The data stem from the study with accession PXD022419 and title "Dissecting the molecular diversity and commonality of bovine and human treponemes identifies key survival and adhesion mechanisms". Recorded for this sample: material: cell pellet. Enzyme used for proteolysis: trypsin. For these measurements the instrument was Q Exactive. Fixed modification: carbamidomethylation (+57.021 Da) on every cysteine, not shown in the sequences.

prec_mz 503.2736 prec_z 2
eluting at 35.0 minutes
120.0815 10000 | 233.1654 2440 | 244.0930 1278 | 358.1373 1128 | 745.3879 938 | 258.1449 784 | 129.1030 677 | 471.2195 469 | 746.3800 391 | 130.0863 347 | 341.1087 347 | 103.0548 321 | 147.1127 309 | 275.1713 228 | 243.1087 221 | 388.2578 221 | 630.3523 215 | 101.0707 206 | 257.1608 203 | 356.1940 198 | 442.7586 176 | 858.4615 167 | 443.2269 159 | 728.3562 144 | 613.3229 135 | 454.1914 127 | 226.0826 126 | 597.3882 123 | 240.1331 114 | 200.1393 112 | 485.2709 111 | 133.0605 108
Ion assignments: 147.1127 (y1 +K); 275.1713 (y2 +Q); 388.2578 (y3 +L); 356.1940 (b3 +QIN); 471.2195 (b4 +D); 129.1030 (y1-H2O); 130.0863 (y1-NH3); 257.1608 (y2-H2O); 258.1449 (y2-NH3); 746.3800 (y6-H2O); 454.1914 (b4-NH3); 101.0707 (a1); 443.2269 (a4); 120.0815 (imm(F))
Rank 1: QINDFLQK (prob. 0.98)
Mods: none
Calculated mass: 1004.5291 Da
Bond coverage: 5 of 7
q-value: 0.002
From protein: DUF262 domain-containing protein (SAMN04487977_101602, A0A1H9B7K9)
Position in protein: 178-185
Order not shown by the fragments: Q1-N3